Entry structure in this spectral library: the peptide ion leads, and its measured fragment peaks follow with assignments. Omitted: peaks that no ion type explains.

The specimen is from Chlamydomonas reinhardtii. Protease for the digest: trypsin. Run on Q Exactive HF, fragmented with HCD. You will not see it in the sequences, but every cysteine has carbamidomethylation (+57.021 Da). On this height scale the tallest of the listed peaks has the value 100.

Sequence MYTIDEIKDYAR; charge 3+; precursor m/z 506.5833
[104.053, 89%] imm(M)
[136.076, 66%] imm(Y)
[175.119, 39%] y1
[267.116, 100%] a2
[326.673, 8%] y5++
[330.165, 13%] internal TID
[358.160, 11%] internal IDE
[409.220, 40%] y3
[524.246, 44%] y4
[561.792, 11%] y9++
[612.315, 23%] y10++
[652.340, 43%] y5
[765.420, 21%] y6
[894.469, 24%] y7
[1009.491, 50%] y8
[1122.562, 9%] y9
ID confidence: 0.99